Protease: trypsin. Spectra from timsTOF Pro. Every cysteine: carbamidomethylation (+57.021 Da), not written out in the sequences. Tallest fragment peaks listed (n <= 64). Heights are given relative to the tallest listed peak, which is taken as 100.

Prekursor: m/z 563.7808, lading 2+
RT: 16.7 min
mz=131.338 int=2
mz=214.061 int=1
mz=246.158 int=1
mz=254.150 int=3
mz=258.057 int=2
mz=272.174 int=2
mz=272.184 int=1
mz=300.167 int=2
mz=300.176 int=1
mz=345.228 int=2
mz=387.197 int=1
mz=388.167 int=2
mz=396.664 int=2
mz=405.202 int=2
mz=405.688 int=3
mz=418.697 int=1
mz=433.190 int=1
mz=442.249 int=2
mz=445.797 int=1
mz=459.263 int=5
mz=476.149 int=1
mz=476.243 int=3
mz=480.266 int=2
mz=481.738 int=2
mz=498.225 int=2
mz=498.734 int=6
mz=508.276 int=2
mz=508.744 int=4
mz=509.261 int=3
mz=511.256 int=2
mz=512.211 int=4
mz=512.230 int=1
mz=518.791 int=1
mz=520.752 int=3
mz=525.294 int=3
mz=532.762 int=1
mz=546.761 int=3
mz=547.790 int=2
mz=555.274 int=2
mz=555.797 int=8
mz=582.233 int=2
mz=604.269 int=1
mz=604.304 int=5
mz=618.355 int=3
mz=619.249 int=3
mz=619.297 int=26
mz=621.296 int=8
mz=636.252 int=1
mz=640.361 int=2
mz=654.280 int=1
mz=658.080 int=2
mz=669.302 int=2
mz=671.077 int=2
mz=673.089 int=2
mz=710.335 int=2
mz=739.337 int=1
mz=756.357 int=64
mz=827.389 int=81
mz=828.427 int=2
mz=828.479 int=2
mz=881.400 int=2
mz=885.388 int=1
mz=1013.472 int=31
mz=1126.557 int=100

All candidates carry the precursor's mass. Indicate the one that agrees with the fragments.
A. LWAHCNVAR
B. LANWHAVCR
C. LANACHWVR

Candidate A.

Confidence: secure
Labelled peaks: 246.158: y2 | 345.228: y3 | 459.263: y4 | 619.297: y5 | 756.357: y6 | 827.389: y7 | 1013.472: y8 | 300.167: b2 | 508.276: b4 | 881.400: b7 | 442.249: y4-NH3 | 739.337: y6-NH3 | 405.688: y7-NH3 2+ | 498.734: y8-NH3 2+ | 272.174: a2 | 555.274: parent-NH3 2+ | 1126.557: parent